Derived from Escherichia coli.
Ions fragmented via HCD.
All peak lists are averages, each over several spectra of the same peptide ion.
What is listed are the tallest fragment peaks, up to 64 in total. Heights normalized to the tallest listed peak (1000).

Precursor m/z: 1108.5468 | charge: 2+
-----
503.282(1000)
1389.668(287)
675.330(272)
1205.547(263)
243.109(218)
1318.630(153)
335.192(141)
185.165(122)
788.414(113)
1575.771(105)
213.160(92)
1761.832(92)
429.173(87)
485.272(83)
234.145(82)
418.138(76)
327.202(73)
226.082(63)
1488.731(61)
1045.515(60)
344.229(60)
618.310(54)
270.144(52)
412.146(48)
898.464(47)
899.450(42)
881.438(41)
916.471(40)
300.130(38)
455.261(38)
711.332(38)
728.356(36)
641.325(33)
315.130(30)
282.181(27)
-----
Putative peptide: LVNQGESVAIC(cam)EQIGDPATSK
P(correct): 99%
Elemental formula: C92H154N26O35S; Calculated mass: 2215.0791 Da; Matched intensity: 94%; Organism: Escherichia coli; Order not fixed by the main ion series: L1-V2, G5-E6, P17-A18, S20-K21
Marked peaks:
  185.17 a2+
  213.16 b2+
  234.15 y2+
  243.11 internal-NQ
  270.14 internal-PAT
  300.13 internal-NQG
  315.13 internal-QGE
  327.20 b3+
  335.19 y3+
  418.14 internal-C(cam)EQ
  429.17 internal-NQGE
  455.26 b4+
  485.27 y5-H2O+
  503.28 y5+
  618.31 y6+
  641.33 b6+
  675.33 y7+
  711.33 b7-NH3+
  728.36 b7+
  788.41 y8+
  898.46 b9+
  899.45 y9-NH3+
  916.47 y9+
  1045.52 y10+
  1205.55 y11+
  1318.63 y12+
  1389.67 y13+
  1488.73 y14+
  1575.77 y15+
  1761.83 y17+